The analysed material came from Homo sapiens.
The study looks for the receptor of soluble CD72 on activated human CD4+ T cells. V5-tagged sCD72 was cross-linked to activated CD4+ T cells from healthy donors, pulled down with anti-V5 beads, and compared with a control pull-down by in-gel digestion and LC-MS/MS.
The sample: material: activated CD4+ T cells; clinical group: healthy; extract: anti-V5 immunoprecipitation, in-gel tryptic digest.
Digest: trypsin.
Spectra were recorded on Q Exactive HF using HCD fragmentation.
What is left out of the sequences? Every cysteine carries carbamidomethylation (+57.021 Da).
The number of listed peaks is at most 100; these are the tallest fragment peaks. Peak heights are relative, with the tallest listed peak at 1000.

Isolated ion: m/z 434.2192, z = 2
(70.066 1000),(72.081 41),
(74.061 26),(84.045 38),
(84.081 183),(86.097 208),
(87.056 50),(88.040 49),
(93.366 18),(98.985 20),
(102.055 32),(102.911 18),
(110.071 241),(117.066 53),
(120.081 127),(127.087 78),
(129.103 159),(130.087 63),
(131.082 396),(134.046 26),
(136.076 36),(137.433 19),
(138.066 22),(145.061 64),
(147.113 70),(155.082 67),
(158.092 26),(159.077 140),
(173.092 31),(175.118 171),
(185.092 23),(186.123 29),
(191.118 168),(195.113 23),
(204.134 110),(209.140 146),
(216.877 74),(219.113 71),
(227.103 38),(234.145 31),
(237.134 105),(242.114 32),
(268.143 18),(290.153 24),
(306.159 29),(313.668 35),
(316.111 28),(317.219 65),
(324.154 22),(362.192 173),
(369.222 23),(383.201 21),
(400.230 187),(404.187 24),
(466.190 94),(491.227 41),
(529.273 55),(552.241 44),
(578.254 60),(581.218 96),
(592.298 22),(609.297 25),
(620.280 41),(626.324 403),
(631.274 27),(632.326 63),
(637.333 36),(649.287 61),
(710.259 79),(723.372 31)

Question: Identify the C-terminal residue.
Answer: Residue: arginine (R).

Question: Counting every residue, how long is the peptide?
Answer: Number of residues: 8.

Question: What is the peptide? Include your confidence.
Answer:
1. SGPPEPQR, probability 99%

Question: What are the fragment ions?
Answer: P immonium = 70.066; E-18 immonium = 84.045; E immonium = 102.055; a2 = 117.066; b2 = 145.061; y1-17 = 158.092; y1 = 175.118; b3 = 242.114; y5^2+ = 313.668; int(PPE) = 324.154; y6^2+ = 362.192; y3-17 = 383.201; y3 = 400.230; y4 = 529.273; y5-17 = 609.297; y5 = 626.324; y6 = 723.372